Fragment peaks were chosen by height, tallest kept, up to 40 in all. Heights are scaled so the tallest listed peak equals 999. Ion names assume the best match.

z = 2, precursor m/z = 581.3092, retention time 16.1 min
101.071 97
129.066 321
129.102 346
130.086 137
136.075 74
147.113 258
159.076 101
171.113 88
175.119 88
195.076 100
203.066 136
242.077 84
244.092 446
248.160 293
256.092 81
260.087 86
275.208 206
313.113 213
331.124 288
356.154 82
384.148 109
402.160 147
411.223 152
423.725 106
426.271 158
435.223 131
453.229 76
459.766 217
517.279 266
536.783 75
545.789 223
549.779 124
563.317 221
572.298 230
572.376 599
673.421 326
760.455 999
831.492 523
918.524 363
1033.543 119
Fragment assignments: 101.071: a2 | 129.066: b2 | 129.102: y1-H2O | 130.086: y1-NH3 | 147.113: y1 | 159.076: internal SA | 203.066: internal DS | 242.077: internal GDS-H2O | 244.092: b3 | 260.087: internal GDS | 275.208: y2 | 313.113: b4-H2O | 331.124: b4 | 384.148: b5-H2O | 402.160: b5 | 426.271: internal PSLK | 459.766: y9^2 | 517.279: y10^2 | 536.783: y11-H2O^2 | 545.789: y11^2 | 572.298: prec-H2O^2 | 572.376: y5 | 673.421: y6 | 760.455: y7 | 831.492: y8 | 918.524: y9 | 1033.543: y10
Suggested sequence: AGDSASTPSLKK
Reliability: near certain, 99%
PTMs: none
Formula: C48H84N14O19
Calculated mass: 1160.6037 Da
Precursor error: +0.1 ppm
Cleavages seen: 9 of 11

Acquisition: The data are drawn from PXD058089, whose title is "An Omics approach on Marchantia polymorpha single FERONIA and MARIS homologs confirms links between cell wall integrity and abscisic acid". Organism(s): Marchantia polymorpha. Conditions of this sample: run type: fraction series; material: thallus with rhizoids; pooled conditions: Tak-1, Tak-2, Mpfer-1, Mpmri-1; extract: strong cation exchange fractionation; fraction: SCX fraction 6. Protein digestion was performed with trypsin. Acquisition details: instrument Q Exactive Plus, fragmentation HCD.